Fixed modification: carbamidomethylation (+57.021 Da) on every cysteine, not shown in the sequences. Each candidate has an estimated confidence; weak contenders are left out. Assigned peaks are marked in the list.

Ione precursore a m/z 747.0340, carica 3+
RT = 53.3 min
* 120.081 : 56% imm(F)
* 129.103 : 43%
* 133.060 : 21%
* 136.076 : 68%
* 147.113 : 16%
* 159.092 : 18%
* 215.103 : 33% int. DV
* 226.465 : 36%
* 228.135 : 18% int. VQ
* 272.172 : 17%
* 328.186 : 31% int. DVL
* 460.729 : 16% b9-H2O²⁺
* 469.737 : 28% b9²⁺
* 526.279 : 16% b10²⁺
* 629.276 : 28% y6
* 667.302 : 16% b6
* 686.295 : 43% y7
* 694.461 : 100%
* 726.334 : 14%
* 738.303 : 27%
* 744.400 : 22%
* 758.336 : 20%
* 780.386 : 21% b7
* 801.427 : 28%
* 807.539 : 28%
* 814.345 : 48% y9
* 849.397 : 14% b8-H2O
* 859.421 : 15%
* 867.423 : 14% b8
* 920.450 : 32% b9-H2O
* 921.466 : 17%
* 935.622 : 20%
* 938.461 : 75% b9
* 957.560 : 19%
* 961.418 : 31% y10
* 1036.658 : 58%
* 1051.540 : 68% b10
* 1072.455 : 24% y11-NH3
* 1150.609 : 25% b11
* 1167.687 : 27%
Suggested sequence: SLDHDVLSALVQFGAGPSSMAH 90%
Mods: none
Chemical formula: C97H151N27O32S
Calculated mass: 2238.0739 Da
Explained intensity: 51%
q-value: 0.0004
Neutral mass: 2238.080 Da

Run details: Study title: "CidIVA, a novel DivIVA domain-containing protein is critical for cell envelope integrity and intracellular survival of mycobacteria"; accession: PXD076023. The sample: organism: Mycobacterium smegmatis; material: cell lysate immunoprecipitate; treatment: anti-FLAG pull-down; time: 12 h growth. Proteins were proteolysed with trypsin. How were the spectra acquired? On orbitrap, using HCD.